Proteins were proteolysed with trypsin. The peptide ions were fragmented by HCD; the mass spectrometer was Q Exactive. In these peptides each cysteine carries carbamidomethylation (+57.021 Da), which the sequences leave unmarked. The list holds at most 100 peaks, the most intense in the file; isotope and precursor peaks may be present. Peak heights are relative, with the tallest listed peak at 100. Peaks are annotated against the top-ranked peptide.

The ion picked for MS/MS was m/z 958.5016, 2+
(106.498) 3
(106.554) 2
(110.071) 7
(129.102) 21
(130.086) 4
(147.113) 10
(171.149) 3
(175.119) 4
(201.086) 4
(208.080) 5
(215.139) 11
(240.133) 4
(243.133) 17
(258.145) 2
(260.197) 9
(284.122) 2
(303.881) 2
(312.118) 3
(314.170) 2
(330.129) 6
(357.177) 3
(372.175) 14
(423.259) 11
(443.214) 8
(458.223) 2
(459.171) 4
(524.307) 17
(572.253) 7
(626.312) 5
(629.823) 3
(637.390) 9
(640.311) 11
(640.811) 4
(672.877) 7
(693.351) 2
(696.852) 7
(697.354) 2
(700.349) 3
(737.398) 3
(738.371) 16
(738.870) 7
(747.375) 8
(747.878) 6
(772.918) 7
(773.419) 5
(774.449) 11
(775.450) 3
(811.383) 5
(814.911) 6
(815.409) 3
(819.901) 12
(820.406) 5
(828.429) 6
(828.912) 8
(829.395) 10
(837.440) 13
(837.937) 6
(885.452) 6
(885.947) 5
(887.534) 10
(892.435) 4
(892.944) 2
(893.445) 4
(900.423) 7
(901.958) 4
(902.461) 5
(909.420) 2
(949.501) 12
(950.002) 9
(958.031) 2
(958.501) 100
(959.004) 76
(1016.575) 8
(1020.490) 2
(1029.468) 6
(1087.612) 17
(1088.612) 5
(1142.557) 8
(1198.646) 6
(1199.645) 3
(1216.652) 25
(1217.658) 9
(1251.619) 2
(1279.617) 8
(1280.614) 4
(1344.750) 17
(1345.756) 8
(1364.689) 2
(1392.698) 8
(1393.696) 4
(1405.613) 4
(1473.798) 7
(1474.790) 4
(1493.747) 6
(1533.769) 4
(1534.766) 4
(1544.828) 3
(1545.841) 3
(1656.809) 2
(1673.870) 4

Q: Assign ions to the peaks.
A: 958.50 -> precursor(2+), 959.00 -> precursor(2+) M+1, 1216.65 -> y10, 129.10 -> y1-H2O, 1344.75 -> y11, 524.31 -> y4, 1087.61 -> y9, 243.13 -> b2, 738.37 -> b13-H2O(2+), 372.18 -> b3, 837.44 -> y14(2+), 819.90 -> b14-H2O(2+), 949.50 -> precursor-H2O(2+), 215.14 -> a2, 774.45 -> y6, 640.31 -> b11(2+), 423.26 -> y3, 829.40 -> b7, 887.53 -> y7, 147.11 -> y1, 950.00 -> precursor-H2O(2+) M+1, 637.39 -> y5, 1217.66 -> y10 M+1, 260.20 -> y2, 1392.70 -> b12, 443.21 -> b4, 1279.62 -> b11, 1016.58 -> y8, 747.38 -> b13(2+), 1142.56 -> b10, 1345.76 -> y11 M+1, 828.91 -> b14(2+), 572.25 -> b5, 672.88 -> y11(2+), 772.92 -> y13(2+), 110.07 -> immonium H, 738.87 -> b13-H2O(2+) M+1, 696.85 -> b12(2+), 1473.80 -> y12, 900.42 -> b8, 1198.65 -> y10-H2O, 330.13 -> int(EEA), 1493.75 -> b13, 885.45 -> b15(2+), 837.94 -> y14(2+) M+1, 828.43 -> y14-H2O(2+), 747.88 -> b13(2+) M+1, 1029.47 -> b9, 820.41 -> b14-H2O(2+) M+1, 902.46 -> y15(2+) M+1, 1088.61 -> y9 M+1, 773.42 -> y13(2+) M+1, 811.38 -> b7-H2O, 885.95 -> b15(2+) M+1, 901.96 -> y15(2+), 201.09 -> int(EA), 130.09 -> y1-NH3, 240.13 -> int(EK-H2O), 1393.70 -> b12 M+1, 1673.87 -> y14, 1280.61 -> b11 M+1, 1474.79 -> y12 M+1, 640.81 -> b11(2+) M+1, 459.17 -> int(EEAE), 1544.83 -> y13, 312.12 -> int(EEA-H2O), 775.45 -> y6 M+1, 737.40 -> y12(2+), 700.35 -> b6, 1199.65 -> y10-H2O M+1, 1545.84 -> y13 M+1, 1656.81 -> b14, 1251.62 -> a11, 314.17 -> int(AEL), 697.35 -> b12(2+) M+1, 258.15 -> int(EK), 458.22 -> int(EAEK)

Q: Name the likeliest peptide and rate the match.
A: {"LEEAEKEAELHLTYLK": "confident"}